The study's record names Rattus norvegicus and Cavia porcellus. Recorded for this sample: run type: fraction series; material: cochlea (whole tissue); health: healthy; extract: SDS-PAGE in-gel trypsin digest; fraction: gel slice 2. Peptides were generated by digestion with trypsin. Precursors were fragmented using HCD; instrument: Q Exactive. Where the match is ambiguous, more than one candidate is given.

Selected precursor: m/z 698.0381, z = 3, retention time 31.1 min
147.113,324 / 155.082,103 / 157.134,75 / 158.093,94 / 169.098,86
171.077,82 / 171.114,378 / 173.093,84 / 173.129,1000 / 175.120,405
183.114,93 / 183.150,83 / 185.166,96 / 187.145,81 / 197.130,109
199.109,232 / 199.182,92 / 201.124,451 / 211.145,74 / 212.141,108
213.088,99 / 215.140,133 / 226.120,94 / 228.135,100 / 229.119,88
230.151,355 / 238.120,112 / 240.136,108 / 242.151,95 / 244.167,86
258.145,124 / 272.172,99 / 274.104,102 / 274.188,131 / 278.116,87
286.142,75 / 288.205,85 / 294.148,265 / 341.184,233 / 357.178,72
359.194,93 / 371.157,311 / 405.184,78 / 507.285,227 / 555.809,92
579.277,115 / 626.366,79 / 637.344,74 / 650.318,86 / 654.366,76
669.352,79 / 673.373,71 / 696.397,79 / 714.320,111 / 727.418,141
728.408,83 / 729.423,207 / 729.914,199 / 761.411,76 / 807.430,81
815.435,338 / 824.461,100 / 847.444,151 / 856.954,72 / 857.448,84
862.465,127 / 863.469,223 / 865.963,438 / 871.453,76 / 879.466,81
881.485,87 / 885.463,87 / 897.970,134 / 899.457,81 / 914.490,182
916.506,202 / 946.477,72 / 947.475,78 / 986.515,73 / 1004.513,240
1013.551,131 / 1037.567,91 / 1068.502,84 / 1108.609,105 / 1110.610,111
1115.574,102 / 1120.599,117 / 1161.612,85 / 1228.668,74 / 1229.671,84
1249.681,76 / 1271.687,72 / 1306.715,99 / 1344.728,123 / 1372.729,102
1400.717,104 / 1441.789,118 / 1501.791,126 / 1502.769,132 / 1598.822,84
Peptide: TVPTGDLALRPGTVAGYEM[Oxidation]K (confidence 90%)
PTMs: oxidation on M19; Molecular formula: C91H150N24O30S; Calculated mass: 2091.0670 Da; Error: +12.1 ppm; Share of listed intensity explained: 42%; Source protein: Periaxin (A0A286XX21); Protein positions: 99-118; Organism: Cavia porcellus; Order not shown by the fragments: T1-V2, G5-D6, L7-A8, L9-R10, P11-V14, A15-E18
Fragment assignments: 147.113 [y1]; 173.129 [a2]; 183.114 [b2-H2O]; 201.124 [b2]; 228.135 [internal-VAG]; 230.151 [y2-CH4SO]; 240.136 [internal-GTV-H2O]; 258.145 [internal-GTV]; 274.104 [internal-TGD]; 286.142 [internal-GDL]; 294.148 [y2]; 357.178 [internal-GDLA]; 359.194 [y3-CH4SO]; 371.157 [internal-PTGD]; 405.184 [y3-H2O]; 579.277 [y5-CH4SO]; 650.318 [y6-CH4SO]; 669.352 [y12++]; 714.320 [y6]; 761.411 [y14++]; 815.435 [y16-CH4SO++]; 847.444 [y16++]; 865.963 [y17-CH4SO++]; 897.970 [y17++]; 914.490 [y18-CH4SO++]; 946.477 [y18++]; 1004.513 [y10-CH4SO]; 1068.502 [y10]; 1161.612 [b12-NH3]; 1344.728 [y13-CH4SO]